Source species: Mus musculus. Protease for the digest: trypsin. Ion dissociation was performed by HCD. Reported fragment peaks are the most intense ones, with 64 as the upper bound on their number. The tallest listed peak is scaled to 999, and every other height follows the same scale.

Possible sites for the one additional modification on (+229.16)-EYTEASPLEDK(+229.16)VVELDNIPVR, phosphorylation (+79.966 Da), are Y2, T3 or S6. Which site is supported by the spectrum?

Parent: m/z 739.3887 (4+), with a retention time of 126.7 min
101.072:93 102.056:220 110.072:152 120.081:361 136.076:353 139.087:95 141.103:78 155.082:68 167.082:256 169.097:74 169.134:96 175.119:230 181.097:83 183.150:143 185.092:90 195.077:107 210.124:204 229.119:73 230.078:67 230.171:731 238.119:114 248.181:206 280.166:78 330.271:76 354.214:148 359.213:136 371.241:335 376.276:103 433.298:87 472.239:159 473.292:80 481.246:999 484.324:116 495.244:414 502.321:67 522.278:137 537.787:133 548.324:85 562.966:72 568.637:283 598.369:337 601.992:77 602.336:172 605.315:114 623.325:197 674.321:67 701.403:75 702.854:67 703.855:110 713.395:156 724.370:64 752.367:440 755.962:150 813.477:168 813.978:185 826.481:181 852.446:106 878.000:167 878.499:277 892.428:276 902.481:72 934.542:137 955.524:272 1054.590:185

S6 bears the modification, and the peptide is (+229.16)-EYTEAS(+79.97)PLEDK(+229.16)VVELDNIPVR. With the modification on S6 there is a fit to b3 at 623.325 and b4 at 752.367; with it on T3 there is not. A fit to b2 at 522.278, b3 at 623.325 and b4 at 752.367 is obtained with S6 and not with Y2.

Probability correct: 99%
Ions assigned: 175.119: y1 +R, 371.241: y3 +PV, 484.324: y4 +I, 598.369: y5 +N, 713.395: y6 +D, 826.481: y7 +L, 955.524: y8 +E, 1054.590: y9 +V, 755.962: y11++ +K(+229.16)V, 813.477: y12++ +D, 878.000: y13++ +E, 934.542: y14++ +L, 359.213: b1 +(+229.16)-E, 522.278: b2 +Y, 623.325: b3 +T, 752.367: b4 +E, 354.214: y3-NH3, 605.315: b3-H2O, 892.428: b6-H3PO4, 852.446: b11-H3PO4++, 724.370: a4, 602.336: internal EDK(+229.16), 701.403: internal EDK(+229.16)V, 102.056: immonium E, 136.076: immonium Y, 230.171: cleaved tag, 813.978: y12++ isotope, 878.499: y13++ isotope